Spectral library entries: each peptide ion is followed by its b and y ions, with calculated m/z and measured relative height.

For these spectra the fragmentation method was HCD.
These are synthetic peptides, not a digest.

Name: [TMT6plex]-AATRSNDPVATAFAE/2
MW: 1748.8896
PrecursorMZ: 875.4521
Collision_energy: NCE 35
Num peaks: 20
148.060 40 y1
219.098 70 y2
301.207 30 b1
366.166 40 y3
372.244 20 b2
473.251 999 b7++
521.778 40 b8++
571.312 100 b9++
606.830 170 b10++
629.393 10 b4
657.354 310 b11++
692.873 370 b12++
766.407 150 b13++
801.925 60 b14++
805.409 20 y8
830.468 10 b6
945.495 220 b7
1141.616 20 b9
1212.653 20 b10
1384.738 10 b12

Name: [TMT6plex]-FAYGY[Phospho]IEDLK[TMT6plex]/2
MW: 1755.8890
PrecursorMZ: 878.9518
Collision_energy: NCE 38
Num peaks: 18
376.276 589 y1
377.239 729 b1
448.276 659 b2
489.360 999 y2
604.387 200 y3
611.339 280 b3
668.361 180 b4
733.429 160 y4
846.513 110 y5
911.390 160 b5
1024.474 60 b6
1089.543 30 y6
1146.565 90 y7
1153.517 60 b7
1268.544 210 b8
1309.628 70 y8
1380.665 70 y9
1381.628 80 b9

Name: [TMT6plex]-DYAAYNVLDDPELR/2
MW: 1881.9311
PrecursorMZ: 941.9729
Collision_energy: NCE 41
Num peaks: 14
175.119 280 y1
288.203 410 y2
345.197 360 b1
417.246 10 y3
508.260 220 b2
514.298 999 y4
579.298 300 b3
629.325 60 y5
650.335 300 b4
813.398 120 b5
927.441 170 b6
1026.509 40 b7
1254.620 10 b9
1369.647 10 b10

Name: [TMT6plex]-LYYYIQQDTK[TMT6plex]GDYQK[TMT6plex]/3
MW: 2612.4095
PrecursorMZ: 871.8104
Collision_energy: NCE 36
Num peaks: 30
343.254 999 b1
376.276 517 y1
504.334 180 y2
506.318 730 b2
598.856 101 y6++
649.379 920 y7++
667.398 707 y3
669.381 629 b3
706.893 101 y8++
770.922 90 y9++
782.425 101 y4
832.444 573 b4
834.951 135 y10++
839.446 314 y5
887.993 67 b10++
891.494 135 y11++
916.503 45 b11++
945.528 281 b5
973.025 146 y12++
974.017 247 b12++
1054.557 123 y13++
1055.548 79 b13++
1073.587 101 b6
1119.578 34 b14++
1136.089 112 y14++
1196.704 34 y6
1201.646 34 b7
1297.752 45 y7
1316.672 123 b8
1412.779 22 y8

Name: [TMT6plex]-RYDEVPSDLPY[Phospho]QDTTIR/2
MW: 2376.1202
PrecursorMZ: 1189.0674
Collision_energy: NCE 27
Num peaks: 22
175.119 150 y1
288.203 20 y2
386.271 80 b1
389.251 30 y3
490.298 460 y4
549.335 30 b2
605.325 30 y5
664.362 410 b3
733.384 20 y6
793.404 160 b4
892.473 380 b5
1073.466 170 y8
1076.557 30 b7
1102.011 20 b16++
1186.550 889 y9
1191.584 999 b8
1301.577 20 y10
1304.668 130 b9
1485.662 220 y12
1584.731 70 y13
1713.773 80 y14
1887.836 110 b13

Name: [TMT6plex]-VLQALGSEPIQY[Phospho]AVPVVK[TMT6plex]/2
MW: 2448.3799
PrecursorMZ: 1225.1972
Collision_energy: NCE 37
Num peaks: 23
329.239 220 b1
376.276 360 y1
442.323 210 b2
475.344 230 y2
570.381 300 b3
574.413 30 y3
641.418 300 b4
671.465 999 y4
754.502 230 b5
770.534 90 y5
811.524 120 b6
841.571 70 y6
898.556 110 b7
1027.599 280 b8
1084.600 20 y7
1124.651 30 b9
1237.735 60 b10
1365.794 30 b11
1422.796 40 y10
1608.824 10 b12
1679.861 30 b13
1695.892 20 y13
1778.929 30 b14

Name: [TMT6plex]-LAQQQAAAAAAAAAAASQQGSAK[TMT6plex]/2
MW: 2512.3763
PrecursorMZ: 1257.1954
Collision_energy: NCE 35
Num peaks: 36
343.254 565 b1
376.276 782 y1
414.291 608 b2
447.313 304 y2
534.345 261 y3
542.350 652 b3
591.366 782 y4
670.409 652 b4
719.425 478 y5
798.467 912 b5
847.484 304 y6
869.504 912 b6
934.516 652 y7
940.541 999 b7
1005.553 608 y8
1011.578 999 b8
1076.590 565 y9
1082.616 912 b9
1147.627 565 y10
1153.653 652 b10
1218.664 521 y11
1224.690 608 b11
1289.701 521 y12
1295.727 478 b12
1360.738 478 y13
1366.764 348 b13
1431.775 521 y14
1437.801 261 b14
1502.812 478 y15
1508.838 217 b15
1573.850 348 y16
1579.875 130 b16
1644.887 304 y17
1666.907 43 b17
1715.924 261 y18
1843.982 87 y19